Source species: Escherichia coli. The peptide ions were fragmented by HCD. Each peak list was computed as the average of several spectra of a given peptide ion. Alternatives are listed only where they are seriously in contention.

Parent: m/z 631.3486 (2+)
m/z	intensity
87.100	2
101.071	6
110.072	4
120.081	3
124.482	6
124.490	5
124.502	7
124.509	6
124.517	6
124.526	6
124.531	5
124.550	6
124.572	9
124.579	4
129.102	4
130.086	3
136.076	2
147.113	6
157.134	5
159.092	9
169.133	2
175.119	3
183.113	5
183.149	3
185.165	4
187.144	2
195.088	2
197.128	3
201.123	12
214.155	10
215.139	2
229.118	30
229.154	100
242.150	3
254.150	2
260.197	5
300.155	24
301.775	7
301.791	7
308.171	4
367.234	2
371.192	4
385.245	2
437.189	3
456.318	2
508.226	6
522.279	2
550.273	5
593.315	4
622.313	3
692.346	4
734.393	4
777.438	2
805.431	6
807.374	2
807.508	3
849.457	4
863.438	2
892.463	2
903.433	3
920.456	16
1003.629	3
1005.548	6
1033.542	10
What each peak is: 229.154 (y(2)), 849.457 (y(8)), 229.118 (b(2)), 300.155 (b(3)), 863.438 (b(8)), 920.456 (b(9)), 1033.542 (b(10)), 903.433 (b(9)-NH3), 201.123 (a(2)), 892.463 (a(9)), 1005.548 (a(10)), 195.088 (internal HG), 308.171 (internal HGI), 371.192 (internal DALA), 437.189 (internal NQHG), 101.071 (immonium Q), 110.072 (immonium H)
Sequence: LDALANQHGIPL
Match probability: 0.99
Molecular formula: C56H92N16O17
Intensity explained: 54%
From protein: Valine--pyruvate aminotransferase (avtA, P09053)
Position in protein: 204-215